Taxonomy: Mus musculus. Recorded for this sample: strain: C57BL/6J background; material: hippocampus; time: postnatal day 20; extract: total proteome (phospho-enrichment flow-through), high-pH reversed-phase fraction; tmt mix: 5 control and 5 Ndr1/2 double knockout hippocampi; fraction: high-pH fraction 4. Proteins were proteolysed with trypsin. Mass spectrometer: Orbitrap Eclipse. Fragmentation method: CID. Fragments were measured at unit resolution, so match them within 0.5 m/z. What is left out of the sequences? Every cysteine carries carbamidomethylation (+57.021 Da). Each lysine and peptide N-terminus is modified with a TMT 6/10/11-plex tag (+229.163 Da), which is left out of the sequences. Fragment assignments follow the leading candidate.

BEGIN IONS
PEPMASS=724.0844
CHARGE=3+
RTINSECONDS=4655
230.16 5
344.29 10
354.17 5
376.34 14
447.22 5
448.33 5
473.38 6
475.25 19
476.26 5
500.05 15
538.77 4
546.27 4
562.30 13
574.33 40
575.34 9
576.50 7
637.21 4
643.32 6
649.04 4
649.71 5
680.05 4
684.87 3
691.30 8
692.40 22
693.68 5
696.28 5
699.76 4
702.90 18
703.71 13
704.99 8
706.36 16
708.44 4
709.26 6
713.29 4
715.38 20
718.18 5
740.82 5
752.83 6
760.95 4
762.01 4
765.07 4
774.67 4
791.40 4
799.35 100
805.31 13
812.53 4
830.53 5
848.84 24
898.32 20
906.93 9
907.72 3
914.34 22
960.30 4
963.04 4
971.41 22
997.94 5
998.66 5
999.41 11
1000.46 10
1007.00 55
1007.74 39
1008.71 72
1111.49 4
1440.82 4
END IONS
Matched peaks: y1 (376.34), y3 (562.30), y4 (691.30), y13²⁺ (848.84), y14²⁺ (914.34), b1 (344.29), b2 (475.25), b3 (574.33), b7 (998.66), b7²⁺ (500.05), b8 (1111.49), b12²⁺ (805.31), b14²⁺ (898.32), y5-NH3 (830.53), a2 (447.22), a3 (546.27), b5 or y12²⁺ (799.35), precursor-H2O³⁺ (718.18), b2 isotope (476.26), b3 isotope (575.34)
Proposed sequence: NMVPQQALVIREGEK [near certain, 99%]
Chemical formula: C89[13C]8H166N24[15N]2O27S
Mass error: -1.5 ppm
Intensity explained: 43%
Bonds covered: 8 of 14
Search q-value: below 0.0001
Precursor neutral mass: 2169.231 Da